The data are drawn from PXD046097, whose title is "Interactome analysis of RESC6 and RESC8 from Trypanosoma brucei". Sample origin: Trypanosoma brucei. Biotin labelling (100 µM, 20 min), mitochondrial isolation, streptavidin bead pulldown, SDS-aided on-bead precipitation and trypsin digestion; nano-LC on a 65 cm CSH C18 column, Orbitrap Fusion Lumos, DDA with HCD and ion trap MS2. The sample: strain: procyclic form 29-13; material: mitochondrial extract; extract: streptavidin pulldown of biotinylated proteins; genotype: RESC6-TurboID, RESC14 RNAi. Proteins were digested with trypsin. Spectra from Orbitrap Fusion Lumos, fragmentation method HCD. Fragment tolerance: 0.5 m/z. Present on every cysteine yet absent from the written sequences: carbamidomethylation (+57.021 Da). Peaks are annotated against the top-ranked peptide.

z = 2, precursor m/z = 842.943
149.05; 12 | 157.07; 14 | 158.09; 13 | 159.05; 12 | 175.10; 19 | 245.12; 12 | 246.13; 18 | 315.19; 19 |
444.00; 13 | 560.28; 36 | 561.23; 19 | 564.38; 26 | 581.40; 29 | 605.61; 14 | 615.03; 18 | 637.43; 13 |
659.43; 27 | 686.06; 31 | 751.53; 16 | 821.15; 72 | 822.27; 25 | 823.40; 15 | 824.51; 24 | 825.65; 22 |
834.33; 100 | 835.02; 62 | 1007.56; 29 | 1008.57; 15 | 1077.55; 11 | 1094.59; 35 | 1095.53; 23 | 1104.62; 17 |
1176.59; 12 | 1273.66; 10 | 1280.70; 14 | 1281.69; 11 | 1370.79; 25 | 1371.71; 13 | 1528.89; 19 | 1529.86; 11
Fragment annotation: [(834.33, "parent-H2O++"), (686.06, "y12++"), (581.40, "y5"), (564.38, "y5-NH3"), (1370.79, "y12"), (175.10, "y1"), (315.19, "b3"), (1528.89, "y14"), (1104.62, "b10"), (157.07, "y1-H2O"), (1371.71, "y12 13C"), (637.43, "y11++"), (1176.59, "y10"), (245.12, "y2-NH3"), (1529.86, "y14 13C"), (1273.66, "y11")]
Best candidate: RGTPPPIQQEVGYSR 90%
PTMs: none
Elemental formula: C73H117N23O23
Calculated monoisotopic mass: 1683.8693 Da
Explained intensity: 40%
Backbone bonds with an ion: 6 of 14
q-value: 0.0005
Source protein: Uncharacterized protein (Tb10.389.1160, Q388Z1)
Position in protein: 405-419
Organism: Trypanosoma brucei
Precursor neutral mass: 1683.871 Da
Order not shown by the fragments: G2-T3, P6-E10, V11-S14